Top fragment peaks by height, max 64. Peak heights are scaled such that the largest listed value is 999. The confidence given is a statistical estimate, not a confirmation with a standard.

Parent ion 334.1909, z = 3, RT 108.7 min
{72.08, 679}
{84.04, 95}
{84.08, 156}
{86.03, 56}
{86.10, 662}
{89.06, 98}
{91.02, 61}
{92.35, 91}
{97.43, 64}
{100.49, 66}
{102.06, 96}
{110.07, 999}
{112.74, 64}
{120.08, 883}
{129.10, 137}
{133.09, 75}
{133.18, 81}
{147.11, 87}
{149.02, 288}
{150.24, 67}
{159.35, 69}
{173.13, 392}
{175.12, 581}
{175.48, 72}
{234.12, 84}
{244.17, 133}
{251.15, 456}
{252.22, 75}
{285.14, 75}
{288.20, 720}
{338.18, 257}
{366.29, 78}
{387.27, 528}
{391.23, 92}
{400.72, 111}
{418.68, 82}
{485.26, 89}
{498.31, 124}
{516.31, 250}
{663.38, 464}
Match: SLHFEVLR 99%
Elemental formula: C46H73N13O12 | Theoretical neutral mass: 999.5502 Da | Matched intensity: 79% | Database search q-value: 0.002 | From protein: Heat-inducible transcription repressor HrcA (hrcA, A0ABD4B565) | Observed mass: 999.551 Da | Residues the ladder does not order: S1-L2
Peak identities:
| m/z | ion |
|---|---|
| 72.08 | V immonium |
| 84.04 | E-H2O immonium |
| 86.10 | L/I immonium |
| 102.06 | E immonium |
| 110.07 | H immonium |
| 120.08 | F immonium |
| 173.13 | a2 |
| 175.12 | y1 |
| 234.12 | b4-H2O(2+) |
| 251.15 | int LH |
| 285.14 | int HF |
| 288.20 | y2 |
| 338.18 | b3 |
| 387.27 | y3 |
| 400.72 | y6(2+) |
| 485.26 | b4 |
| 498.31 | y4-H2O |
| 516.31 | y4 |
| 663.38 | y5 |

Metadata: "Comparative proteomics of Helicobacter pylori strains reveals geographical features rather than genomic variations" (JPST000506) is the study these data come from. Sample details: organism: Helicobacter pylori. The protease used was trypsin.